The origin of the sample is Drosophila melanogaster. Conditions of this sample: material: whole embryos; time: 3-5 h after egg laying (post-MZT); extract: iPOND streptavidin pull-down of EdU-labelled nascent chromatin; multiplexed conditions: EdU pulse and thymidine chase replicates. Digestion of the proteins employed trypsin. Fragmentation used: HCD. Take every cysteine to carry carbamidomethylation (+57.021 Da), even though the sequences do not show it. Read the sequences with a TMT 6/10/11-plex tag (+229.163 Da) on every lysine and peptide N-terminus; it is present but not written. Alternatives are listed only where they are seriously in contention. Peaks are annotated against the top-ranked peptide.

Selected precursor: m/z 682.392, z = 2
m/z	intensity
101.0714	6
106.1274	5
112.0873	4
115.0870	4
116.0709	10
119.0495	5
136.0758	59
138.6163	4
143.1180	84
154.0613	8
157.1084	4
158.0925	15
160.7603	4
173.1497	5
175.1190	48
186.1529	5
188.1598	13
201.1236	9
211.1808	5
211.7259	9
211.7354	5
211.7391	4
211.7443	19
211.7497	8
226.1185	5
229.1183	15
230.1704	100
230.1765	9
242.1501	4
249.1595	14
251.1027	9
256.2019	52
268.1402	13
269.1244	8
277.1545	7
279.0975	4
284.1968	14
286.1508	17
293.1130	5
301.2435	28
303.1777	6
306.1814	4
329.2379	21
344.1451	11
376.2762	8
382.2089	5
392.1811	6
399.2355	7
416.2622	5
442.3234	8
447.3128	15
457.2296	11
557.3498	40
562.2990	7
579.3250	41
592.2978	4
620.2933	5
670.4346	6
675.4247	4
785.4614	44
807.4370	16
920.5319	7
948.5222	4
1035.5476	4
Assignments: 175.1190 y1 +R, 303.1777 y2 +Q, 416.2622 y3 +L, 579.3250 y4 +Y, 807.4370 y6 +ID, 1035.5476 y8 +LD, 329.2379 b1 +V, 442.3234 b2 +L, 557.3498 b3 +D, 670.4346 b4 +I, 785.4614 b5 +D, 948.5222 b6 +Y, 157.1084 y1-H2O, 158.0925 y1-NH3, 286.1508 y2-NH3, 399.2355 y3-NH3, 562.2990 y4-NH3, 301.2435 a1, 920.5319 a6, 201.1236 internal LD-CO, 229.1183 internal LD, 242.1501 internal LQ, 249.1595 internal YL-CO, 251.1027 internal DY-CO, 277.1545 internal YL, 279.0975 internal DY, 344.1451 internal DID, 392.1811 internal IDY, 457.2296 internal LDID, 101.0714 Q immonium, 112.0873 R-NH3 immonium, 136.0758 Y immonium, 230.1704 tag ion
Rank 1: VLDIDYLQR
Confidence: secure, 99%
Molecular formula: C59[13C]4H103N14[15N]O18 | Monoisotopic mass: 1362.7710 Da | Bond coverage: 8 of 8 | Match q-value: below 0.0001 | Observed mass: 1362.769 Da